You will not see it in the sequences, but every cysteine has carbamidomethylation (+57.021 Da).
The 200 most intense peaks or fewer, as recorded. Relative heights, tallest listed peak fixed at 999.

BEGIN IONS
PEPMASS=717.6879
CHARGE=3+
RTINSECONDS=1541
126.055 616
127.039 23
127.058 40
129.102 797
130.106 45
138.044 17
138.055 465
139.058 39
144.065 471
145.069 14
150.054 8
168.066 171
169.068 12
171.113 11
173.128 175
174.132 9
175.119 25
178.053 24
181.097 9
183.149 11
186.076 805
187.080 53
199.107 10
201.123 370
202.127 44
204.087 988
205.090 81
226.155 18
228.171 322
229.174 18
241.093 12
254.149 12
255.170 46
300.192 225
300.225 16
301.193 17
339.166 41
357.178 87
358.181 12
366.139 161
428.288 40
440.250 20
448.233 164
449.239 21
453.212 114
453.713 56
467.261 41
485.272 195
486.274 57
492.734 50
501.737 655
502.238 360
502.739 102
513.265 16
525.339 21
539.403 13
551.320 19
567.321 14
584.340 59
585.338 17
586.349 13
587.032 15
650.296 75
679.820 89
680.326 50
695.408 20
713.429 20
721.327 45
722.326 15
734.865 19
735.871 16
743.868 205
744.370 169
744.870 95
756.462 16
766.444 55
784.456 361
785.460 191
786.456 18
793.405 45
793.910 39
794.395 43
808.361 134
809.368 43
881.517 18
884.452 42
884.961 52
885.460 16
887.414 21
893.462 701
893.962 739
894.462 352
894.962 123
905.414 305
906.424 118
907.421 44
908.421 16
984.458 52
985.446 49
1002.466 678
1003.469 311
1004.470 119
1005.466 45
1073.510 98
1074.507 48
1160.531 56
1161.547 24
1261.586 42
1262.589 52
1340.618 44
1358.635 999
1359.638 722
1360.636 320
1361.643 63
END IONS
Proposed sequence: SLVKPTSAPPSASDCLR with O-linked sugar of composition HexNAc1Hex1 (+365.132 Da) (unlocalised)
ID confidence: probable
Interpreted peaks:
  138.055 HexNAc fragment
  139.058 HexNAc fragment iso1
  144.065 HexNAc fragment
  145.069 HexNAc fragment iso1
  168.066 HexNAc-2H2O
  169.068 HexNAc-2H2O iso1
  171.113 PT-CO internal
  173.128 a2
  174.132 a2 iso1
  175.119 y1
  181.097 PT-H2O internal
  186.076 HexNAc-H2O
  187.080 HexNAc-H2O iso1
  199.107 PT internal
  201.123 b2
  202.127 b2 iso1
  204.087 HexNAc
  205.090 HexNAc iso1
  226.155 KP internal
  228.171 VK internal
  229.174 VK internal iso1
  300.192 b3
  301.193 b3 iso1
  357.178 PTSA internal
  358.181 PTSA internal iso1
  366.139 HexHexNAc
  428.288 b4
  448.233 y3
  449.239 y3 iso1
  453.212 y8++
  453.713 y8++ iso1
  492.734 y9-H2O++
  501.737 y9++
  502.238 y9++ iso1
  502.739 y9++ iso2
  525.339 b5
  650.296 y5
  679.820 y13++
  680.326 y13++ iso1
  695.408 b7-H2O
  721.327 y6
  722.326 y6 iso1
  734.865 y14-H2O++
  743.868 y14++
  744.370 y14++ iso1
  744.870 y14++ iso2
  756.462 a8
  766.444 b8-H2O
  784.456 b8
  785.460 b8 iso1
  786.456 b8 iso2
  793.405 y15++
  793.910 y15++ iso1
  808.361 y7
  809.368 y7 iso1
  881.517 b9
  893.462 Y0++
  893.962 Y0++ iso1
  894.462 Y0++ iso2
  894.962 Y0++ iso3
  905.414 y8
  906.424 y8 iso1
  907.421 y8 iso2
  908.421 y8 iso3
  984.458 y9-H2O
  985.446 y9-NH3
  1002.466 y9
  1003.469 y9 iso1
  1004.470 y9 iso2
  1005.466 y9 iso3
  1073.510 y10
  1074.507 y10 iso1
  1160.531 y11
  1261.586 y12
  1262.589 y12 iso1
  1340.618 y13-H2O
  1358.635 y13
  1359.638 y13 iso1
  1360.636 y13 iso2
  1361.643 y13 iso3

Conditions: Species listed for the study: Naja mossambica and Naja nigricincta nigricincta. Recorded for this sample: material: venom; extract: unstained SDS-PAGE, in-gel trypsin digestion; method: DDA re-run with precursor exclusion list. The digest was prepared with trypsin.